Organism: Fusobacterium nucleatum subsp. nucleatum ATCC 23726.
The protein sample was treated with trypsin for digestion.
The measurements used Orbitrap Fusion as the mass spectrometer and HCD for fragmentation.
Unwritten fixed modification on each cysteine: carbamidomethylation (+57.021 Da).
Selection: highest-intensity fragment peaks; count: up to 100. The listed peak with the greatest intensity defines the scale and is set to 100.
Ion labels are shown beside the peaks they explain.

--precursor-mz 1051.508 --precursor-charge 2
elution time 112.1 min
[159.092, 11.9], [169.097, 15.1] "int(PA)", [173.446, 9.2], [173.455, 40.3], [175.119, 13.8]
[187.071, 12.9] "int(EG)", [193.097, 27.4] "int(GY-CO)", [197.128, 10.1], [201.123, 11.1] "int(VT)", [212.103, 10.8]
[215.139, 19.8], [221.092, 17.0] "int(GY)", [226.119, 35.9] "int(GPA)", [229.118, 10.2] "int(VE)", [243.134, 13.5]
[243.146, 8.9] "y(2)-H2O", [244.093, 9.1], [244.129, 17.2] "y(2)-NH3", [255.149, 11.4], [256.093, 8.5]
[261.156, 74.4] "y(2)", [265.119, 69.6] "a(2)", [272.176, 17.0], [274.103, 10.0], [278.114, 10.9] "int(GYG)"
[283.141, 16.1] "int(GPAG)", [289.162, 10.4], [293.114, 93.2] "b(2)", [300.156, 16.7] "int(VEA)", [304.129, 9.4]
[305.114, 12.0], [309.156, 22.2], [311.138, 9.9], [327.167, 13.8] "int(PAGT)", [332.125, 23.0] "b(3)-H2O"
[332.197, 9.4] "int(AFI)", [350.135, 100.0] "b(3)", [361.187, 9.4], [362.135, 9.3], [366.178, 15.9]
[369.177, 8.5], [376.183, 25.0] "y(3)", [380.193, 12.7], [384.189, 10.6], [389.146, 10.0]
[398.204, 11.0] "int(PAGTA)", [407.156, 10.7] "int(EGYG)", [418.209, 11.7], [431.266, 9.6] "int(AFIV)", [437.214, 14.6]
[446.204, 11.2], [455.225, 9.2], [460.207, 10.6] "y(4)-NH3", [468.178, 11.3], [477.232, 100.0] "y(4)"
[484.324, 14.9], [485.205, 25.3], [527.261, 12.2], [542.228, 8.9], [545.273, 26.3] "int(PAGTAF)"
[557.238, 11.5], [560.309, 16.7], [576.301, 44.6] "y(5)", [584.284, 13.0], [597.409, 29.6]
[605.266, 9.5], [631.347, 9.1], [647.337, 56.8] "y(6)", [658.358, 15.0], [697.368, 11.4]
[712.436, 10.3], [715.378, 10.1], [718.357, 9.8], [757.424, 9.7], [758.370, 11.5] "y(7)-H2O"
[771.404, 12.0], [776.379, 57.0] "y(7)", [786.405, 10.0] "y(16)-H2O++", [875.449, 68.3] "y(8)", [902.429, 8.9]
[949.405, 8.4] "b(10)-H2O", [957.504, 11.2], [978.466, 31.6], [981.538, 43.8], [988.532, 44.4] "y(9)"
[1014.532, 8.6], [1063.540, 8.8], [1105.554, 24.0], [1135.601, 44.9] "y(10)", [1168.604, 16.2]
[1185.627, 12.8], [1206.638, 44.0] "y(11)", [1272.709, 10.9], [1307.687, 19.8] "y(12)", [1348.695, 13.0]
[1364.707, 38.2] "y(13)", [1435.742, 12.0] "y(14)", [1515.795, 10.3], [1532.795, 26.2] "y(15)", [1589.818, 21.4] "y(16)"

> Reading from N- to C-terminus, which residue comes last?
K (lysine).

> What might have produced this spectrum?
YEGYGPAGTAFIVEAVTDNK
Match probability: 0.99
Runners-up: -

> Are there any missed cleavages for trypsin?
No site was missed.

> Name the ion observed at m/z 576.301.
The m/z 576.301 peak is y(5), meaning the last 5 residues (VTDNK), charge 1+.

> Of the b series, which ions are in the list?
b2 and b3.